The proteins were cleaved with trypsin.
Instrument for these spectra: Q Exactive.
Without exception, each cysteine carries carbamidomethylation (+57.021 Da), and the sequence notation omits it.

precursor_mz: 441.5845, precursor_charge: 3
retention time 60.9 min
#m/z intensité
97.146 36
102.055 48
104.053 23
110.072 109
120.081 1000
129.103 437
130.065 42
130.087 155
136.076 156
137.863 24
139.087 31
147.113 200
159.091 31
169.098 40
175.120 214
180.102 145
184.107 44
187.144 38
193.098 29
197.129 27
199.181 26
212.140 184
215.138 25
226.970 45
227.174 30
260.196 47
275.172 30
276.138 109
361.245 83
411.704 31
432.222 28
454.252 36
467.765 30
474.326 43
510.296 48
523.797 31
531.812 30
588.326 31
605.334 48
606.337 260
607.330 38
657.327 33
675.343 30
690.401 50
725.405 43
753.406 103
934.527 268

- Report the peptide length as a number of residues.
  Residue count: 11.

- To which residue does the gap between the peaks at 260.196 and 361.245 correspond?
  The gap amounts to 101.049; the matching residue is threonine (T) at residue mass 101.048.

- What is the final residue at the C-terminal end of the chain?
  K, lysine.

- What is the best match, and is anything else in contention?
  IM[Oxidation]KPFSEITIK, 99%

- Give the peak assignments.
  [(147.113, "y1"), (260.196, "y2"), (361.245, "y3"), (474.326, "y4"), (690.401, "y6"), (934.527, "y8"), (467.765, "y8++"), (531.812, "y9++"), (605.334, "y10++"), (129.103, "y1-H2O"), (130.087, "y1-NH3"), (197.129, "b2-CH4SO"), (187.144, "int. IT-CO"), (215.138, "int. IT"), (276.138, "int. M[Oxidation]K"), (102.055, "E immonium"), (104.053, "M immonium"), (120.081, "F immonium")]